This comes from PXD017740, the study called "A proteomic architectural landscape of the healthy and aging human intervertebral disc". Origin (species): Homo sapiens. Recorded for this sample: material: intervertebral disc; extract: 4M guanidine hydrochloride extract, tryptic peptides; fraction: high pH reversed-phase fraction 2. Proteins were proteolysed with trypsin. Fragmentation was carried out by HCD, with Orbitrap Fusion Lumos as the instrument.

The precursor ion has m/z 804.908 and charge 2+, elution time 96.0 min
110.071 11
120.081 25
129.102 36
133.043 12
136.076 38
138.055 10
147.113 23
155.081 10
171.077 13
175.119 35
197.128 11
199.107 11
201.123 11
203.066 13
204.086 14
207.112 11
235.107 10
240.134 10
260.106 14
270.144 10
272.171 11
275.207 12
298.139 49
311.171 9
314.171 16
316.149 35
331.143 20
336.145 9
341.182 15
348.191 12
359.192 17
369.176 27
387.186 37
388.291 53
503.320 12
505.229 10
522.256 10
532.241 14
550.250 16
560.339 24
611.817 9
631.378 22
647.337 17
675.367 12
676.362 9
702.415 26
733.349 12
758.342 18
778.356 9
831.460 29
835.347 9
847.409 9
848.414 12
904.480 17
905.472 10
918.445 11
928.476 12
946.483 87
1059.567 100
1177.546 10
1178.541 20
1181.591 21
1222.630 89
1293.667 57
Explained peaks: y1 +K (147.113); y2 +K (275.207); y3 +L (388.291); y4 +N(deam) (503.320); y5 +G (560.339); y6 +A (631.378); y7 +A (702.415); y8 +E (831.460); y9 +D (946.483); y10 +L (1059.567); y11 +Y (1222.630); y11²⁺ (611.817); y12 +A (1293.667); y12²⁺ (647.337); b2 +N(deam)S (203.066); b3 +I (316.149); b4 +A (387.186); b5 +Y (550.250); b7 +LD (778.356); y1-H2O (129.102); y9-H2O (928.476); b3-H2O (298.139); b4-H2O (369.176); b5-H2O (532.241); a4 (359.192); a5 (522.256); int. SI (201.123); int. AY-CO (207.112); int. AY (235.107); int. IAY (348.191); Imm-Y (136.076)
First choice: N(deam)SIAYLDEAAGN(deam)LKK
Reliability: 99%
Formula: C70H113N17O26
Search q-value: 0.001
Organism: Homo sapiens
Residues whose order the peaks leave open: N1-S2